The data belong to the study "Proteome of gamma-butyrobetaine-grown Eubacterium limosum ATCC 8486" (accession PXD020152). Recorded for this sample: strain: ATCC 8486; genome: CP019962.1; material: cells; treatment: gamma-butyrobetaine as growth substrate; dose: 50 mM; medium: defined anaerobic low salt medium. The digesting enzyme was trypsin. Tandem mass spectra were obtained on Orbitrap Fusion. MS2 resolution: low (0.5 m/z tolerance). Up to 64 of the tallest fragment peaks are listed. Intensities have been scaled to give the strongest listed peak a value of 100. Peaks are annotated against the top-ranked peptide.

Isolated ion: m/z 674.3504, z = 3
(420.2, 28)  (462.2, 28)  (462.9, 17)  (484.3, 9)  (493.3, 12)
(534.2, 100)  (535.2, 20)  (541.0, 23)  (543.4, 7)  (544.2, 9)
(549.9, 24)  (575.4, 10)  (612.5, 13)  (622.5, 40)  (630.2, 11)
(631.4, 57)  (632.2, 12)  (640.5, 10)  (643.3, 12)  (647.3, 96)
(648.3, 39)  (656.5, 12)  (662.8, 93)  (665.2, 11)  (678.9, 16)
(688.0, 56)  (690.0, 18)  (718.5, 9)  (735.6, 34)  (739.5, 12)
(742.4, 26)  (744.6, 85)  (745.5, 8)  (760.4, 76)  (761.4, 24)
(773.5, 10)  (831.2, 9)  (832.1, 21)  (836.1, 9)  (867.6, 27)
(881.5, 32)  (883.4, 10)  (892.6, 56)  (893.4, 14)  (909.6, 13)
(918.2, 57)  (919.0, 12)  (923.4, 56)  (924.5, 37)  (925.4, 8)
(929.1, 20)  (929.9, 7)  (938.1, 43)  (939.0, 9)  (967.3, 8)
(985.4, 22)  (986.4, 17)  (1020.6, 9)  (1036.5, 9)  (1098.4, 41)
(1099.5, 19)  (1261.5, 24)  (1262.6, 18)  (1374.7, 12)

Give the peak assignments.
420.2 is y3; 534.2 is y4; 647.3 is y5; 760.4 is y6; 923.4 is y7; 462.2 is y7^2+; 1036.5 is y8; 640.5 is y11^2+; 690.0 is y12^2+; 739.5 is y13^2+; 832.1 is y15^2+; 867.6 is y16^2+; 918.2 is y17^2+; 544.2 is b6; 643.3 is b7; 985.4 is b11; 493.3 is b11^2+; 1098.4 is b12; 549.9 is b12^2+; 1261.5 is b13; 631.4 is b13^2+; 1374.7 is b14; 688.0 is b14^2+; 744.6 is b15^2+; 881.5 is b17^2+; 938.1 is b18^2+; 484.3 is b11-H2O^2+; 541.0 is b12-H2O^2+; 622.5 is b13-H2O^2+; 678.9 is b14-H2O^2+; 735.6 is b15-H2O^2+; 929.1 is b18-H2O^2+; 742.4 is b8 or y6-H2O; 535.2 is y4 13C; 648.3 is y5 13C; 761.4 is y6 13C; 924.5 is y7 13C; 986.4 is b11 13C; 1099.5 is b12 13C; 1262.6 is b13 13C

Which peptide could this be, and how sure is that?
DATANAVVGDALYIINC(+57.02)IK (prob. 0.99)